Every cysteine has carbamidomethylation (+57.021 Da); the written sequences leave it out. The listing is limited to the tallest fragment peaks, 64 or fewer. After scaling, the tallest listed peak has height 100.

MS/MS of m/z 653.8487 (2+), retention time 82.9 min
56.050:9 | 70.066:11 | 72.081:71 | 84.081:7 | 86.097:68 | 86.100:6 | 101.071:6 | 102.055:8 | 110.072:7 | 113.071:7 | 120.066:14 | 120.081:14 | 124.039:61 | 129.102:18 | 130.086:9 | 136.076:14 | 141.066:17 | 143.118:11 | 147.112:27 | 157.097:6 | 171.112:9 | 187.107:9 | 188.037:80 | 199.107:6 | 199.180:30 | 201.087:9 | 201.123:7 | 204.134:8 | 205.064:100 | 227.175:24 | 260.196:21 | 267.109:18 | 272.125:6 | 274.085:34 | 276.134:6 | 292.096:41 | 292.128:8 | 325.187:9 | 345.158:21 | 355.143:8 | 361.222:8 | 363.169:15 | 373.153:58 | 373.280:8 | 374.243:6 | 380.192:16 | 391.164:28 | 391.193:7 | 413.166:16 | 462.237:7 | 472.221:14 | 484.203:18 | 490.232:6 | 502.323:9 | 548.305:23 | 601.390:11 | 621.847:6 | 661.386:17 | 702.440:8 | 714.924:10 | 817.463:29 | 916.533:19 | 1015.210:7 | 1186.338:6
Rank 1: GM[+15.9949]SVVDTVEILK
Probability: 99%
Elemental formula: C56H99N13O20S; Theoretical neutral mass: 1305.6850 Da; Precursor mass error: -1.6 ppm; Matched intensity: 59%; Bonds covered: 10 of 11; Taxon: Cryptococcus neoformans; Neutral mass: 1305.683 Da
Peak identities: 205.064: b2, 72.081: imm. V, 86.097: imm. L/I, 373.153: b4-H2O, 292.096: b3, 274.085: b3-H2O, 199.180: internal-IL-CO, 817.463: y7, 391.164: b4, 147.112: y1, 227.175: internal-IL, 260.196: y2, 916.533: y8, 129.102: y1-H2O, 141.066: b2-CH4SO, 363.169: a4, 472.221: b5-H2O, 601.390: y5, 187.107: internal-SV, 502.323: y4, 130.086: y1-NH3, 373.280: y3, 702.440: y6, 102.055: imm. E, 462.237: a5, 201.123: internal-TV, 84.081: imm. K-NH3, 621.847: p-CH4SO(2+), 490.232: b5

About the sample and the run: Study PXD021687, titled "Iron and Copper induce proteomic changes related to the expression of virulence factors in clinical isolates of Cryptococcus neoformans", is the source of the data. Species sampled: Cryptococcus neoformans VNI. The sample: strain: clinical isolate 2807 (VNI); material: cytoplasmic protein extract of yeast cells; medium: minimal medium. Digestion: trypsin. Measurements were performed with Q Exactive HF as the instrument.